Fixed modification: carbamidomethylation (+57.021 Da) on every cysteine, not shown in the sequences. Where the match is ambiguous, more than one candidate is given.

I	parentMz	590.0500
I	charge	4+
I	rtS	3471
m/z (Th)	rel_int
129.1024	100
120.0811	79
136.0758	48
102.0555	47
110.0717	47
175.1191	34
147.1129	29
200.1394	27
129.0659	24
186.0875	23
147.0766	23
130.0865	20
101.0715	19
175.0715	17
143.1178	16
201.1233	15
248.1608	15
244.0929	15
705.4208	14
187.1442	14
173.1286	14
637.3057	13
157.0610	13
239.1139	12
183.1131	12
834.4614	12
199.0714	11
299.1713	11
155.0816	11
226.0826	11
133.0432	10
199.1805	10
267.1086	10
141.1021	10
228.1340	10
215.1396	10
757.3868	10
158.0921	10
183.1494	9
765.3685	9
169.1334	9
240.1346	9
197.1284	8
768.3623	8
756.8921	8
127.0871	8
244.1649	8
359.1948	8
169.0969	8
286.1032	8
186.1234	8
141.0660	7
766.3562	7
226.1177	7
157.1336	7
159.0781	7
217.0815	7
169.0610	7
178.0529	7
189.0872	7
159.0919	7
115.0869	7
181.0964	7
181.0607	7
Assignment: SSEN[Deamidated]ILTVHEQANVESLKETK
Certainty: tentative
Other contenders: SSENILTVHEQAN[Deamidated]VESLKETK [doubtful]; SSENILTVHEQ[Deamidated]ANVESLKETK [doubtful]
The peaks do not settle the modification site.
Fragment annotation, taking the likeliest candidate: 101.0715 (imm. Q) | 102.0555 (imm. E) | 110.0717 (imm. H) | 129.1024 (y1-H2O) | 130.0865 (y1-NH3) | 147.0766 (a2) | 147.1129 (y1) | 157.0610 (b2-H2O) | 175.0715 (b2) | 248.1608 (y2) | 286.1032 (b3-H2O) | 359.1948 (y3-H2O) | 705.4208 (y6) | 756.8921 (y13++) | 757.3868 (y20+++) | 834.4614 (y7)

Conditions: Source species: Homo sapiens. Protein cleavage by trypsin. Fragmentation = HCD.